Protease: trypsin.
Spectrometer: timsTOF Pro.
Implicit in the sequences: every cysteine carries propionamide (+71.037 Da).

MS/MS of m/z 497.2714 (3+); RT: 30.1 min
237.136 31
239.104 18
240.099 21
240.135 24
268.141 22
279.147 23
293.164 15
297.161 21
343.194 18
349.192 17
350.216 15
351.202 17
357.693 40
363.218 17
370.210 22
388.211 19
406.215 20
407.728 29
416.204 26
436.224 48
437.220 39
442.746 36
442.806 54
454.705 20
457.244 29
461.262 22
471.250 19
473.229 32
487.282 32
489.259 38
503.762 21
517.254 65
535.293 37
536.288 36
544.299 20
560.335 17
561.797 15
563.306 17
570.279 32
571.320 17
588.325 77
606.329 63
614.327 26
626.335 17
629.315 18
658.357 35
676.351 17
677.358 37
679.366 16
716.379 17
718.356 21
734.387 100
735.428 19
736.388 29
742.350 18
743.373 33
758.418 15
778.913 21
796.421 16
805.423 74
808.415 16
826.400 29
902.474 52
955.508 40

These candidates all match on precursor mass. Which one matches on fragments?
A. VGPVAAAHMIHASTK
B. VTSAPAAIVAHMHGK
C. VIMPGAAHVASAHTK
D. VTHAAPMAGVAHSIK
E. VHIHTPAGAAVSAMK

E.

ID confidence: 0.99
Annotated peaks: 349.192 y3, 436.224 y4, 535.293 y5, 606.329 y6, 677.358 y7, 734.387 y8, 805.423 y9, 902.474 y10, 237.136 b2, 350.216 b3, 487.282 b4, 588.325 b5, 343.194 b6++, 442.746 b9++, 955.508 b10, 571.320 b12++, 716.379 y8-H2O, 561.797 y12-H2O++, 560.335 a5, 388.211 int(HIH), 489.259 int(HIHT)